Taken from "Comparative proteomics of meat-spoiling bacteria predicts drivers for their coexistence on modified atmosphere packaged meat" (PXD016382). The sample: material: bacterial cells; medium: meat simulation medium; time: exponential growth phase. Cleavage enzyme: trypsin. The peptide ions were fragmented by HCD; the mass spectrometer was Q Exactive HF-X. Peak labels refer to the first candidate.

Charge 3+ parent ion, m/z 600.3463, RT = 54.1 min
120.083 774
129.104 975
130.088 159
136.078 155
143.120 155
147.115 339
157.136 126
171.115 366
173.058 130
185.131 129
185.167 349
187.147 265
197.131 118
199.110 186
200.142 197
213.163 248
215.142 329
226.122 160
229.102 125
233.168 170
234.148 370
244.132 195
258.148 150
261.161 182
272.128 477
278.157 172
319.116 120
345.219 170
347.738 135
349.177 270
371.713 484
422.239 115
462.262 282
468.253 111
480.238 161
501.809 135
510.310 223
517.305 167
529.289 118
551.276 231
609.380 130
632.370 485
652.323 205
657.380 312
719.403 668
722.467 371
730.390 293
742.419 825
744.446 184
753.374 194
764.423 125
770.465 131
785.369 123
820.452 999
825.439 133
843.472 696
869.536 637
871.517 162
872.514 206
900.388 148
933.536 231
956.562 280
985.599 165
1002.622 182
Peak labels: [(147.115, "y1 +K"), (517.305, "y4 +LEQ"), (742.419, "y6 +PQ"), (371.713, "y6^2"), (730.390, "b6"), (843.472, "b7 +L"), (422.239, "b7^2"), (956.562, "b8 +L"), (129.104, "y1-H2O"), (130.088, "y1-NH3"), (258.148, "y2-NH3"), (468.253, "int. PQLE")]
Putative IDs:
#1 KLVMEELLTPQLEQK: 90%
Modifications: none
Theoretical neutral mass: 1797.9910 Da
Backbone bonds with an ion: 6 of 14
Protein: ATP-dependent helicase/nuclease subunit A (addA, A0A7Z8G4J8)
Species: Carnobacterium divergens
Order taken from the database: K1-E6, P10-Q11, L12-Q14